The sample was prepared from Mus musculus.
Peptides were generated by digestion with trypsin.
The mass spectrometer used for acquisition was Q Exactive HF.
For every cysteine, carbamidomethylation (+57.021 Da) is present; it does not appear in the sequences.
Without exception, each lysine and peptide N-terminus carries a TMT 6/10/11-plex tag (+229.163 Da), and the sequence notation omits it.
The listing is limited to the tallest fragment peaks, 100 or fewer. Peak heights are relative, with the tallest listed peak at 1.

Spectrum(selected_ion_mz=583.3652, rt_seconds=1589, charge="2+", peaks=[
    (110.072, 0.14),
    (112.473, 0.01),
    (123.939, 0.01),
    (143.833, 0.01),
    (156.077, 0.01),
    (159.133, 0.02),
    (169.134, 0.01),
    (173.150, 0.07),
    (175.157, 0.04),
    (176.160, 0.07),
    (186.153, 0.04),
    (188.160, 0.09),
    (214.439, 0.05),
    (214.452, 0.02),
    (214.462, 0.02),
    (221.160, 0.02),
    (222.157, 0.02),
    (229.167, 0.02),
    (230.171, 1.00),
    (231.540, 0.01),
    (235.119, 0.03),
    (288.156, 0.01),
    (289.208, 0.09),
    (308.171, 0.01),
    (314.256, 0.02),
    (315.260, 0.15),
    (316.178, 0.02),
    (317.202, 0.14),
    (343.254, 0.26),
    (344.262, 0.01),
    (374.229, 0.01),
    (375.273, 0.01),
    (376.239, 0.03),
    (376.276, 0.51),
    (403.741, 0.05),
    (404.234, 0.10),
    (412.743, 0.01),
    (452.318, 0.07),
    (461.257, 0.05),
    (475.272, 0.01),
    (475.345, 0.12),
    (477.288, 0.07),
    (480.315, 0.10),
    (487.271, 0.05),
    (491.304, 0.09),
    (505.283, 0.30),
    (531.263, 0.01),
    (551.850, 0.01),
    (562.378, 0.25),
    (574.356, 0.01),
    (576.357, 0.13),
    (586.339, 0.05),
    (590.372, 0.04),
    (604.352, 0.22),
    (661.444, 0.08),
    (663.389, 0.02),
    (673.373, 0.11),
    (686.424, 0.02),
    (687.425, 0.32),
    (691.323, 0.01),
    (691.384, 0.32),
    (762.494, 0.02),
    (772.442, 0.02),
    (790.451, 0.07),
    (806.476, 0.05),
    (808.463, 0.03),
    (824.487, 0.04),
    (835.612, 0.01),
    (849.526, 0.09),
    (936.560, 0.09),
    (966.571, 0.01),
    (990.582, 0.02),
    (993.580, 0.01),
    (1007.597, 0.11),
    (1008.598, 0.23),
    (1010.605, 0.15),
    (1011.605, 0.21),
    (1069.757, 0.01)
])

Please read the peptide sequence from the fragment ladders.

Precursor: m/z 583.3652; charge: 2+; neutral mass: 1164.716 Da.

y ladder, read from the C-terminal end, beginning with water plus a proton (19.018):
y1 376.276: +357.258 = K(+229.16)
y2 475.345: +99.069 = V
y3 562.378: +87.033 = S
y4 661.444: +99.066 = V
y5 762.494: +101.050 = T
y6 849.526: +87.032 = S
What remains between the final y ion and the whole peptide (MH+)? 316.20 = S with the terminal +229.16

We read the b series from the N-terminus, starting from a proton (1.007):
b1 317.202: +316.195 = S with the terminal +229.16
b2 404.234: +87.032 = S
b3 505.283: +101.049 = T
b4 604.352: +99.069 = V
b5 691.384: +87.032 = S
b6 790.451: +99.067 = V
From: last b ion; to: whole peptide (MH+ - H2O); difference: 357.26 = K(+229.16)

Assigned peptide SSTVSVK, theoretical mass 1164.712 Da.

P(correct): 99%
Peak labels:
  230.171 cleaved tag
  288.156 int STV
  289.208 a1
  317.202 b1
  376.239 a2
  376.276 y1
  404.234 b2
  475.345 y2
  477.288 a3
  487.271 b3-H2O
  505.283 b3
  562.378 y3
  574.356 precursor-H2O²⁺
  576.357 a4
  586.339 b4-H2O
  604.352 b4
  661.444 y4
  663.389 a5
  673.373 b5-H2O
  691.384 b5
  762.494 y5
  772.442 b6-H2O
  790.451 b6
  849.526 y6